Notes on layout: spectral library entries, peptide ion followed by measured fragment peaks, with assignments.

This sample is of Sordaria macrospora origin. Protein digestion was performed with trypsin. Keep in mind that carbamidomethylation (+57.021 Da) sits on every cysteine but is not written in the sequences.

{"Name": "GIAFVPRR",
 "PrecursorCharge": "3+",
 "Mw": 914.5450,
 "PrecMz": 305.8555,
 "data": [[70.0648, 7, "imm(P)"], [72.0812, 16, "imm(V)"], [75.0559, 13], [78.9405, 1], [79.0306, 1], [82.6542, 1], [84.0819, 2], [86.0606, 1], [86.0966, 38, "imm(L/I)"], [86.7431, 2], [86.8043, 1], [95.7041, 1], [110.0711, 2], [112.0512, 1], [112.0872, 5, "imm(R-17)"], [120.0808, 15, "imm(F)"], [126.4202, 1], [126.4435, 2], [126.4630, 2], [137.8953, 1], [143.1179, 100, "a2"], [171.1128, 11, "b2"], [175.1188, 22, "y1"], [191.1178, 24, "int AF-28"], [193.0851, 1], [214.6399, 2, "y3^2+"], [219.1126, 28, "int AF"], [219.1488, 7], [254.1597, 3, "int PR"], [272.1713, 3], [287.9047, 7], [288.0111, 3], [301.8386, 7], [323.8727, 6], [332.1663, 1], [337.7085, 6, "y5^2+"], [411.2453, 19, "y3-17"], [415.0328, 2], [428.2714, 21, "y3"], [510.3173, 13, "y4-17"], [527.3403, 9, "y4"], [589.3463, 3], [745.4471, 45, "y6"], [767.5831, 2]]}
Assignment confidence: 0.99